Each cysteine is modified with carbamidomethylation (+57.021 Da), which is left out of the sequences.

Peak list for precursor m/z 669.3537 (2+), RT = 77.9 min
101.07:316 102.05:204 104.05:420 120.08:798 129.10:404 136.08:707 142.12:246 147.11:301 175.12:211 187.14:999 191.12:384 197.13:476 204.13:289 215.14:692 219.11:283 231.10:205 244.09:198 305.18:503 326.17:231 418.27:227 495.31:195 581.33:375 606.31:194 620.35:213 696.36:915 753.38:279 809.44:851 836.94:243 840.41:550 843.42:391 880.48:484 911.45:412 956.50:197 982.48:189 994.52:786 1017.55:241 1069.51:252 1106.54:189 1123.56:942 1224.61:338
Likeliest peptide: LTENAIDYLTGK 0.99
PTMs: none; Error: +4.0 ppm; Cleavages seen: 11 of 11
Fragment annotation: 147.11 [y1], 204.13 [y2], 305.18 [y3], 418.27 [y4], 581.33 [y5], 696.36 [y6], 809.44 [y7], 880.48 [y8], 994.52 [y9], 1123.56 [y10], 1224.61 [y11], 215.14 [b2], 129.10 [y1-H2O], 1106.54 [y10-NH3], 197.13 [b2-H2O], 326.17 [b3-H2O], 187.14 [a2], 231.10 [internal TE], 244.09 [internal EN], 102.05 [immonium E], 136.08 [immonium Y]
Likely co-fragmented peptide: AALQTSSFMSAASFQETTK [z=3] - 606.31 [y5], 753.38 [y6], 840.41 [y7], 911.45 [y8], 982.48 [y9], 1069.51 [y10]

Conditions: Protease: trypsin. Run on Orbitrap Exploris 480, fragmented with HCD.